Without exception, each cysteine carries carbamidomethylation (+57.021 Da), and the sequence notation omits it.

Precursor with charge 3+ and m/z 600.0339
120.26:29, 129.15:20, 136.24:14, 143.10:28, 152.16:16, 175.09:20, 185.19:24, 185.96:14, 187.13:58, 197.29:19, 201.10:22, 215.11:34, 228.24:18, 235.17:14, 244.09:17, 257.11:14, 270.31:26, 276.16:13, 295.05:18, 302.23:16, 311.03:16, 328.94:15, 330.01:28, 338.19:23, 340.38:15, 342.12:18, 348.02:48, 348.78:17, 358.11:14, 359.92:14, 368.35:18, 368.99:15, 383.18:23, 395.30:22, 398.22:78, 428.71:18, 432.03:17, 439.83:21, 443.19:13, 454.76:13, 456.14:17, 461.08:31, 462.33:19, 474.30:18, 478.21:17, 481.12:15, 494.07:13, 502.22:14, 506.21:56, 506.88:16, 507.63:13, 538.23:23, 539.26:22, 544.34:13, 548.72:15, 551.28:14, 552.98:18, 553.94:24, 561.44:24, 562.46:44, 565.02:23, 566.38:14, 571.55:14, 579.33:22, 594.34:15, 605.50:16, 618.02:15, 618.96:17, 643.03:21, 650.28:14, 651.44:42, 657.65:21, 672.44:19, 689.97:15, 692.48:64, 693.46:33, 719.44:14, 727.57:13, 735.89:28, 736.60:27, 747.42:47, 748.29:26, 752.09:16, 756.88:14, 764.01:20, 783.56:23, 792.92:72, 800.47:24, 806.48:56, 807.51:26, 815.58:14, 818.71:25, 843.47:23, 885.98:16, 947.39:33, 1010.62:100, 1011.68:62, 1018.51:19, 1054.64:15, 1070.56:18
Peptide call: LTLSFLLPLKTPAAQGK
Assignment confidence: confident, 99%
Error: +1.9 ppm | Explained intensity: 27% | Precursor neutral mass: 1797.080 Da | Stretches of unproven order: L1-T2, P8-L9, T11-P12, A13-K17
Fragment matches:
120.26 → imm. F
187.13 → a2+
215.11 → b2+
474.30 → y5+
506.21 → y10++
544.34 → b5-H2O+
562.46 → y11++ or b5+
594.34 → precursor-H2O+++
618.96 → y12++
672.44 → y7+
692.48 → y13++
735.89 → y14++
792.92 → y15++
800.47 → y8+
1010.62 → y10+
1011.68 → y10+ iso1

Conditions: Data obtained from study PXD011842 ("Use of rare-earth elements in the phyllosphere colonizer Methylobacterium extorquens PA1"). The sample analysed here came from Methylorubrum extorquens PA1. Conditions of this sample: strain: PA1; material: bacterial cells. The digesting enzyme was trypsin. Tandem mass spectra were obtained on Orbitrap Fusion by means of HCD fragmentation. Fragment tolerance: 0.5 m/z.